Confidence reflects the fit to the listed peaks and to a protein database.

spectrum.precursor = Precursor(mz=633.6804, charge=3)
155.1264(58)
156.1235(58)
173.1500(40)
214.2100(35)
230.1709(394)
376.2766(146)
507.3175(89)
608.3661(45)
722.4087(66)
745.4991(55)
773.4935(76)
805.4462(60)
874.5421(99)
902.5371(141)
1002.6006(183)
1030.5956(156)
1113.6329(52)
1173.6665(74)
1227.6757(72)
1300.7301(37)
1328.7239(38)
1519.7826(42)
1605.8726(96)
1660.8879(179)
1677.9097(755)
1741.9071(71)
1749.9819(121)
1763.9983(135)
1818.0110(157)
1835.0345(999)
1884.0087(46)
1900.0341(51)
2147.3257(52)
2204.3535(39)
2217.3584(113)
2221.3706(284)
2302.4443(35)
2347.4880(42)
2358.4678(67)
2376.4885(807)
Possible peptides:
  (tmt)-GK(tmt)EEQM(ox)NTMK(tmt) (90%)
Mods: a TMT 6/10/11-plex tag on the N-terminus, a TMT 6/10/11-plex tag on K2, oxidation on M6 and a TMT 6/10/11-plex tag on K10; Error: -0.9 ppm; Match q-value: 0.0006; Organism: Homo sapiens; Measured neutral mass: 1898.019 Da; Residues the ladder does not order: G1-E3
Fragment assignments: 230.1709 (intact tag); 376.2766 (y1); 507.3175 (y2); 608.3661 (y3); 722.4087 (y4); 745.4991 (a3); 773.4935 (b3); 805.4462 (y5-CH4SO); 874.5421 (a4); 902.5371 (b4); 1002.6006 (a5); 1030.5956 (b5); 1113.6329 (b6-CH4SO); 1227.6757 (b7-CH4SO); 1328.7239 (b8-CH4SO)

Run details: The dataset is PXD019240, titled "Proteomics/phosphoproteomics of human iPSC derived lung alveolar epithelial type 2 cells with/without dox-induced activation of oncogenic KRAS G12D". The sample originates from Homo sapiens. The sample: strain: iPSC line with NKX2-1 GFP and SFTPC tdTomato reporters; material: iPSC-derived alveolar epithelial type 2 cells; genotype: doxycycline-inducible KRAS G12D in AAVS1; extract: whole proteome; tmt mix: doxycycline vs vehicle. Digestion was done with trypsin. Acquisition instrument: Q Exactive HF-X. Peaks come from MaxQuant's processed lists, in which most multiply charged fragments are given as 1+.